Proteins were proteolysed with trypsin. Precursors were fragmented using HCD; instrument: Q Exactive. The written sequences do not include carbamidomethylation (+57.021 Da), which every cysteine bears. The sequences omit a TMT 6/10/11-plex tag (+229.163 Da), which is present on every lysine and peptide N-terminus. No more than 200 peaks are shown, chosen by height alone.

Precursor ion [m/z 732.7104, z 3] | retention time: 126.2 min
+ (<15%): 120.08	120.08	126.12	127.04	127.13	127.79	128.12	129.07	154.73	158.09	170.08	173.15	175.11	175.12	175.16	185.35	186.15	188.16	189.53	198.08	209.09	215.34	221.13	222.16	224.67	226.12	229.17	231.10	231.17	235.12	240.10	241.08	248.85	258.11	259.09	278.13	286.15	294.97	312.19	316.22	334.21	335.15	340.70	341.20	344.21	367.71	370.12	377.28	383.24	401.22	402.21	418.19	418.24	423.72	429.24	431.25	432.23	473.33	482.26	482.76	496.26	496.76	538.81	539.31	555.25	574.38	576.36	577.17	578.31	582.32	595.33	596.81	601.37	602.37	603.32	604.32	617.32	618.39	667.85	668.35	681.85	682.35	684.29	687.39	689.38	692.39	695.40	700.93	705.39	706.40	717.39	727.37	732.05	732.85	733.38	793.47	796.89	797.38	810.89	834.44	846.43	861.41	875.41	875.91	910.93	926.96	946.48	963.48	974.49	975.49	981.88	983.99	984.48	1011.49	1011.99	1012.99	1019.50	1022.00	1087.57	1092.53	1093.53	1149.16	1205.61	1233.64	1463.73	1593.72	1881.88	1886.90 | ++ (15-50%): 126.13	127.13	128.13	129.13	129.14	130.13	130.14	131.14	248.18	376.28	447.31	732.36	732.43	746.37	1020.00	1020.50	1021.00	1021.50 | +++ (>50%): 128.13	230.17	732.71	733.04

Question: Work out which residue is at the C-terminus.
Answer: Lysine (K).

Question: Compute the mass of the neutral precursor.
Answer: Multiplying (m/z − 1.00728) by 3 gives a neutral mass of 2195.109 Da.

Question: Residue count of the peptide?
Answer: Residue count: 14.

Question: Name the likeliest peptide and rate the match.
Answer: NSFREQLEEEEEAK
Estimated confidence: 0.99

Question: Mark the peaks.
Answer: 376.28: y(1); 447.31: y(2); 576.36: y(3); 705.39: y(4); 834.44: y(5); 963.48: y(6); 1092.53: y(7); 1205.61: y(8); 926.96: y(13)++; 344.21: b(1); 431.25: b(2); 578.31: b(3); 367.71: b(4)++; 432.23: b(5)++; 496.26: b(6)++; 1233.64: b(8); 617.32: b(8)++; 681.85: b(9)++; 746.37: b(10)++; 810.89: b(11)++; 875.41: b(12)++; 910.93: b(13)++; 687.39: y(4)-H2O; 717.39: b(4)-NH3; 846.43: b(5)-NH3; 423.72: b(5)-NH3++; 974.49: b(6)-NH3; 1087.57: b(7)-NH3; 316.22: a(1); 732.71: p+++; 231.10: int EE-CO; 240.10: int EQ-H2O; 241.08: int EE-H2O; 258.11: int EQ; 259.09: int EE; 286.15: int RE; 120.08: Imm-F; 230.17: cleaved tag; 126.12: tag reporter; 126.13: tag reporter; 127.13: tag reporter; 127.13: tag reporter; 128.12: tag reporter; 128.13: tag reporter; 128.13: tag reporter; 129.13: tag reporter; 129.14: tag reporter; 130.13: tag reporter; 130.14: tag reporter; 131.14: tag reporter; 231.17: cleaved tag isotope; 377.28: y(1) isotope; 496.76: b(6)++ isotope; 682.35: b(9)++ isotope; 706.40: y(4) isotope; 733.04: p+++ isotope; 733.38: p+++ 2nd isotope; 875.91: b(12)++ isotope; 975.49: b(6)-NH3 isotope; 1093.53: y(7) isotope